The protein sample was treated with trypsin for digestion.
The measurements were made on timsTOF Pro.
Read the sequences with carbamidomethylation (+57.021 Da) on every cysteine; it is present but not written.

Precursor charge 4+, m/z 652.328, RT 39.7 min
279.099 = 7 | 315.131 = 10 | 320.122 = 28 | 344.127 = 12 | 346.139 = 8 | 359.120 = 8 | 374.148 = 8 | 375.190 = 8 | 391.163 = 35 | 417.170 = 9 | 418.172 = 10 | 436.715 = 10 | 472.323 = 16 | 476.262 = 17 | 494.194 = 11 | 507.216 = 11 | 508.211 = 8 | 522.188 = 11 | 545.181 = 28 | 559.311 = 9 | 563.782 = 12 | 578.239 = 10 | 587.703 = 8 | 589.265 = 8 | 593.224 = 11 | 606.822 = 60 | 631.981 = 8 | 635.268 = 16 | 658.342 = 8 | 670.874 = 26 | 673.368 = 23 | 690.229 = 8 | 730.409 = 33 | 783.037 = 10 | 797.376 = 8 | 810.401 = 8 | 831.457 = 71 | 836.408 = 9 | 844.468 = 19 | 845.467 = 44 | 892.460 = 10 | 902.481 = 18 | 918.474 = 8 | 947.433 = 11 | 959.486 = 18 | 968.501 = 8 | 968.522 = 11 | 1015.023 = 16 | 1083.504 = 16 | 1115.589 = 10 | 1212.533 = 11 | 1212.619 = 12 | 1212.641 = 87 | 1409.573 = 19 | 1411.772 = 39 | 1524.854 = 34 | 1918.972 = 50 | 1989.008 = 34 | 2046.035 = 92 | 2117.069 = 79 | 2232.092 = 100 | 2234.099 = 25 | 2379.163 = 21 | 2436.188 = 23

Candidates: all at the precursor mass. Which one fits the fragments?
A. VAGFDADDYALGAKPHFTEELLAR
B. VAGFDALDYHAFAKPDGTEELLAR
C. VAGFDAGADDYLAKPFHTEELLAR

C = VAGFDAGADDYLAKPFHTEELLAR. For the b and y ions, the match counts are 14 for A, 9 for B and 19 for C.

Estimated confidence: high, 99%
Matched peaks: internal-DY 279.10, internal-DAGA 315.13, internal-GFD 320.12, internal-GADD 359.12, internal-AGFD 391.16, y4+ 472.32, y10++ 606.82, y11++ 670.87, y6+ 730.41, y7+ 831.46, y23+++ 836.41, y14++ 844.47, y16++ 959.49, y8+ 968.52, y9+ 1115.59, y10+ 1212.64, y12+ 1411.77, y13+ 1524.85, y17+ 1989.01, y18+ 2046.04, y19+ 2117.07, y20+ 2232.09, y21+ 2379.16, y22+ 2436.19